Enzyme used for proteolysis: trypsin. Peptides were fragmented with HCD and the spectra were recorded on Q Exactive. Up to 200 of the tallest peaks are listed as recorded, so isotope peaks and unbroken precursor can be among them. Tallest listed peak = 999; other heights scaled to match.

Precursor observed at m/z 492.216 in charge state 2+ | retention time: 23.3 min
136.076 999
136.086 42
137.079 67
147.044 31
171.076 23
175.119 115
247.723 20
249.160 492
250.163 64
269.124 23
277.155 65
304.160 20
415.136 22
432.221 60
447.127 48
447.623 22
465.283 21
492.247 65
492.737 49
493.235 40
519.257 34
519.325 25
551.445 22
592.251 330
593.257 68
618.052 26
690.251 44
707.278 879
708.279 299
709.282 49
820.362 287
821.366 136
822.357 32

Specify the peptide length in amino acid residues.
7 residues.

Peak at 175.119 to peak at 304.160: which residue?
With a residue mass of 129.043, glutamate (E) matches the gap of 129.041.

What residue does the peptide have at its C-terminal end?
Arginine (R)

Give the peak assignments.
136.076 = Y immonium | 137.079 = Y immonium+i | 175.119 = y_1 | 249.160 = a_2 | 250.163 = a_2+i | 277.155 = b_2 | 304.160 = y_2 | 432.221 = y_3 | 592.251 = y_4 | 593.257 = y_4+i | 690.251 = y_5-NH3 | 707.278 = y_5 | 708.279 = y_5+i | 709.282 = y_5+2i | 820.362 = y_6 | 821.366 = y_6+i

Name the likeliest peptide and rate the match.
YLDC(+57.02)QER
Estimated probability: 99%

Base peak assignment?
The signal at m/z 136.076 is annotated Y immonium: the immonium ion of tyrosine.

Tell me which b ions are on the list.
b2.